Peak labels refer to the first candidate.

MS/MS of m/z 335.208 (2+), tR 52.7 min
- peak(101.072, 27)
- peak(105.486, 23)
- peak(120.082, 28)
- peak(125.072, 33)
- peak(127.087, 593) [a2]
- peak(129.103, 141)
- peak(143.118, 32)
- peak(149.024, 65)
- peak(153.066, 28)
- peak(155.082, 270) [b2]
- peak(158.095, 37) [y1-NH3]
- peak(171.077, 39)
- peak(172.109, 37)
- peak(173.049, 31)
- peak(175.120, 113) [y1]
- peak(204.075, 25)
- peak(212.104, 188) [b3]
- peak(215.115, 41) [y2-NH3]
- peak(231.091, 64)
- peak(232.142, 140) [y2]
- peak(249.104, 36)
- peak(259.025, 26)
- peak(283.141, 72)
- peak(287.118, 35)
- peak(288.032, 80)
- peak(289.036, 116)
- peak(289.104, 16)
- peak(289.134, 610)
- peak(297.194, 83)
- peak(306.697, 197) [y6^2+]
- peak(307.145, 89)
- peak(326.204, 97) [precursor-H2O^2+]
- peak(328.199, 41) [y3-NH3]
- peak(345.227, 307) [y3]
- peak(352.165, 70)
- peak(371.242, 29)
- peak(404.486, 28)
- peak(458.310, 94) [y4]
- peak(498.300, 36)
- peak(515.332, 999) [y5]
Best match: GPGLLGR
Probability: 99%
Close rivals: nothing close
Modifications: none
Observed mass: 668.401 Da
Specificity: one end was not made by the enzyme
Residues whose order the peaks leave open: none

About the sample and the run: The biological material was derived from Saccharomyces cerevisiae. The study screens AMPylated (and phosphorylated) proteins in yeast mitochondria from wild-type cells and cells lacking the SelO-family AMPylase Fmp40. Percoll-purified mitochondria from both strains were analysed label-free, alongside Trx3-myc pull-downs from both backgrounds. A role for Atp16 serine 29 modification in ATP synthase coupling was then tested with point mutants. Recorded for this sample: material: mitochondria; genotype: fmp40 deletion; method: Orbitrap Exploris 480, DDA positive mode. Peptides were produced with trypsin as the protease. The method of fragmentation was HCD.